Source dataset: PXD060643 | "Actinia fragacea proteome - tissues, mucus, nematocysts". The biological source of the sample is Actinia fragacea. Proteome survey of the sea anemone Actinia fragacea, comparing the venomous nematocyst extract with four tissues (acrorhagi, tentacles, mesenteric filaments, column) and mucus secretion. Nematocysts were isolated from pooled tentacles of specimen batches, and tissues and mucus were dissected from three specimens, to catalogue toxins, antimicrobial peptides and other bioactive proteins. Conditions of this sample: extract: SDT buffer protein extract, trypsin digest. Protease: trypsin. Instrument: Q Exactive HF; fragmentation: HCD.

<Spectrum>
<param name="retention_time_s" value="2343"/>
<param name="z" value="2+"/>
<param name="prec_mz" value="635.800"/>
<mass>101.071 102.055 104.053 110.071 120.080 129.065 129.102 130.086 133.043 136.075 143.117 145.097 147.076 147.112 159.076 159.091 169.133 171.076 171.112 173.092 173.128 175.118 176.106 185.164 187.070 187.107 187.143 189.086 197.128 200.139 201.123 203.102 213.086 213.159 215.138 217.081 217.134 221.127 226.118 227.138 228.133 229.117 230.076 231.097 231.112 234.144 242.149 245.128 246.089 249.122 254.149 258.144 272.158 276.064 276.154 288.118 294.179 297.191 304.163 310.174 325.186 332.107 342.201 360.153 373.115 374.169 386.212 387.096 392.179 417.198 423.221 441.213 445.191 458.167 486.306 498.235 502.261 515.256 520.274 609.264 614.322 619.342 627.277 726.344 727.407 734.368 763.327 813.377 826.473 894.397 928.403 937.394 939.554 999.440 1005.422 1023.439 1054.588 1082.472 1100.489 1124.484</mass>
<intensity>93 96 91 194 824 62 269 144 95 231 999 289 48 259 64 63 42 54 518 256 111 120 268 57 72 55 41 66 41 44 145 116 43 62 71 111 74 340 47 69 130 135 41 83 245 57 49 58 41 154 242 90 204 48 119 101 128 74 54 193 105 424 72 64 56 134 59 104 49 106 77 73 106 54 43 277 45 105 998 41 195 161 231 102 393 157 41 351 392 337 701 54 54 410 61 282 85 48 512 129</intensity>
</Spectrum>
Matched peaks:
  147.112 y1 +K
  310.174 y2 +Y
  441.213 y3 +M
  498.235 y4 +G
  627.277 y5 +E
  726.344 y6 +V
  813.377 y7 +S
  928.403 y8 +D
  999.440 y9 +A
  1100.489 y10 +T
  171.112 b2 +GI
  272.158 b3 +T
  1124.484 b11
  129.102 y1-H2O
  130.086 y1-NH3
  609.264 y5-H2O
  1082.472 y10-H2O
  254.149 b3-H2O
  325.186 b4-H2O
  143.117 a2
  288.118 int TAD
  102.055 Imm-E
  104.053 Imm-M
  136.075 Imm-Y
Rank 1: GITADSVEGMYK, 0.99
Modifications: none
Chemical formula: C54H87N13O20S
Backbone bonds with an ion: 10 of 11
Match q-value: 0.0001
From protein: Large ribosomal subunit protein uL18 (LOC116297726, A0A6P8I247)
Position in protein: 230-241
Neutral mass: 1269.585 Da
Cleavage: one end was not made by the enzyme